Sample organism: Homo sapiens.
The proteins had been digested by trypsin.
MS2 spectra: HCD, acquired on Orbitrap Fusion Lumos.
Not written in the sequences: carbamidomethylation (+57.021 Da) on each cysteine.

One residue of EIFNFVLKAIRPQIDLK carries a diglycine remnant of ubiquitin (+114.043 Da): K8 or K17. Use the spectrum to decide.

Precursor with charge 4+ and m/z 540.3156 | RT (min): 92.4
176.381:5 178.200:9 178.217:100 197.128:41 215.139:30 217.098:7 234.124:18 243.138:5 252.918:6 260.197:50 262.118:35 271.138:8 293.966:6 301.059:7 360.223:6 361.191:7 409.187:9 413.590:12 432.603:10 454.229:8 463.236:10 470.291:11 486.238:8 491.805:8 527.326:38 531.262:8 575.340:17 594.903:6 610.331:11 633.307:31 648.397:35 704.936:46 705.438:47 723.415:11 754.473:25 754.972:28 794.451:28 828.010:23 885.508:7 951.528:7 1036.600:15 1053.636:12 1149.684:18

The site turns out to be K8: EIFNFVLK[GG]AIRPQIDLK. K8 accounts for y2 at 260.197, y9++ at 527.326 and y9 at 1053.636, which K17 cannot do.

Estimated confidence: 99%
Annotated peaks:
260.197  y2
705.438  y11++ isotope
704.936  y11++
527.326  y9++
648.397  y10++
262.118  int(FN)
633.307  b5-H2O
215.139  a2
754.972  y12++ isotope
754.473  y12++
828.010  y13++
234.124  int(FN-CO)
1036.600  y9-NH3
1053.636  y9
470.291  y11+++
723.415  b11++
432.603  y10+++
409.187  int(FNF)
491.805  y8++
454.229  int(PQID)
486.238  b4-H2O
361.191  int(NFV)
243.138  b2